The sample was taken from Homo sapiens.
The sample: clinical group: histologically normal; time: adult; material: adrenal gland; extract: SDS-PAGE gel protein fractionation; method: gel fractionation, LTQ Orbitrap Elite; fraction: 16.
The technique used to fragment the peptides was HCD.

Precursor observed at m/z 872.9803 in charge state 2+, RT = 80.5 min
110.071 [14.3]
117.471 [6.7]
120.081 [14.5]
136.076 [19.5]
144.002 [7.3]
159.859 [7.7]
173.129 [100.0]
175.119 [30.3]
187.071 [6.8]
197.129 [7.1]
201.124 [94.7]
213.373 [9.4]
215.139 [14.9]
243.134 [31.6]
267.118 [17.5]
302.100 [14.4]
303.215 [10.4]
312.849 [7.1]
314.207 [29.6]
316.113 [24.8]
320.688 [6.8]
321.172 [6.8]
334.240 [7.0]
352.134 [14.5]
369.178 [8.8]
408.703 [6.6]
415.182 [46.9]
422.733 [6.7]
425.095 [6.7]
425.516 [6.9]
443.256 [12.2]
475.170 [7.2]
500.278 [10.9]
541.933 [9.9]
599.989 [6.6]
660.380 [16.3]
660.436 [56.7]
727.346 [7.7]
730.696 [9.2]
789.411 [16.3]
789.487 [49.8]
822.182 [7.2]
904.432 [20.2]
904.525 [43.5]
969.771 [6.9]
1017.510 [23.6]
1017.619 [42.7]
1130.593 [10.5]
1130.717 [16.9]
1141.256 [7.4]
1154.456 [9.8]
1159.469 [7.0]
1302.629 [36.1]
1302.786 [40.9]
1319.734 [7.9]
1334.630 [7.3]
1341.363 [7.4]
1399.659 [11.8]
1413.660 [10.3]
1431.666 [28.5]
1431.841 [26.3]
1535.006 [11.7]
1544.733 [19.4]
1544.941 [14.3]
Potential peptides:
  TVLEGDILDEPFLKR 90%
Mods: none
Elemental formula: C79H129N19O25
Calculated monoisotopic mass: 1743.9407 Da
Cleavages seen: 6 of 14
Peak annotations:
* 175.119 = y1
* 303.215 = y2
* 201.124 = b2
* 314.207 = b3
* 443.256 = b4
* 500.278 = b5
* 173.129 = a2
* 302.100 = EGD internal
* 415.182 = LEGD internal
* 120.081 = imm(F)